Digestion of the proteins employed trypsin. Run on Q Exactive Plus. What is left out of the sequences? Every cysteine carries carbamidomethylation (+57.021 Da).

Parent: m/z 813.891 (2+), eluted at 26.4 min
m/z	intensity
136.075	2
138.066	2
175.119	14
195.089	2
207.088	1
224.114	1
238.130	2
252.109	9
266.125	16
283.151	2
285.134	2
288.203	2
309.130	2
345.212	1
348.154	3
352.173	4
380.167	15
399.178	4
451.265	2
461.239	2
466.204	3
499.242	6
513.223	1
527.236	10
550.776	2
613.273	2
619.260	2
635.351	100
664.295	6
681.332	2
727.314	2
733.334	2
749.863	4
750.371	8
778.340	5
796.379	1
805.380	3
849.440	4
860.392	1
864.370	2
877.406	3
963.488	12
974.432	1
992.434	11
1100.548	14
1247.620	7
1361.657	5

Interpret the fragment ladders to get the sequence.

Precursor m/z 813.891, charge 2+, neutral mass 1625.767 Da.

y series (read from the C-terminus; start 19.018, water plus a proton):
y1 175.119: +156.101 = R
y2 288.203: +113.084 = L/I
y3 451.265: +163.062 = Y
y5 635.351: +184.086 = a mass that would fit P + S
y6 750.371: +115.020 = D
y7 849.440: +99.069 = V
y8 963.488: +114.048 = N
y9 1100.548: +137.060 = H
y10 1247.620: +147.072 = F
y11 1361.657: +114.037 = N
Last y ion to MH+: 265.12 = a mass that would fit H + Q

b series, read from the N-terminus, beginning at a proton (1.007):
b 266.125: +265.118 = a mass that would fit H + Q
b 380.167: +114.042 = N
b 527.236: +147.069 = F
b 664.295: +137.059 = H
b 778.340: +114.045 = N
b 877.406: +99.066 = V
b 992.434: +115.028 = D

Sequence with mass gaps: <gap 265.118>NFHNVD<gap 184.086>YLR. Read L as L or I.

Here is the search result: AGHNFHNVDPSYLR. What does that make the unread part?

- AGH: calculated 265.117, observed 265.118
- PS: calculated 184.085, observed 184.086
The peptide's calculated mass is 1625.770 Da.

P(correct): 0.99
Interpreted peaks:
- y1, 175.119
- y2, 288.203
- y3, 451.265
- y5, 635.351
- y6, 750.371
- y7, 849.440
- y8, 963.488
- y9, 1100.548
- y9++, 550.776
- y10, 1247.620
- y11, 1361.657
- y11++, 681.332
- y12++, 749.863
- b3, 266.125
- b4, 380.167
- b5, 527.236
- b6, 664.295
- b7, 778.340
- b8, 877.406
- b9, 992.434
- a3, 238.130
- a4, 352.173
- a5, 499.242
- precursor-NH3++, 805.380
- int(GH), 195.089
- int(HN-CO), 224.114
- int(HN), 252.109
- int(FH), 285.134
- int(GHN), 309.130
- int(PSY), 348.154
- int(HNF), 399.178
- int(PSYL), 461.239
- int(HNVD), 466.204
- int(NFHN), 513.223
- immonium Y, 136.075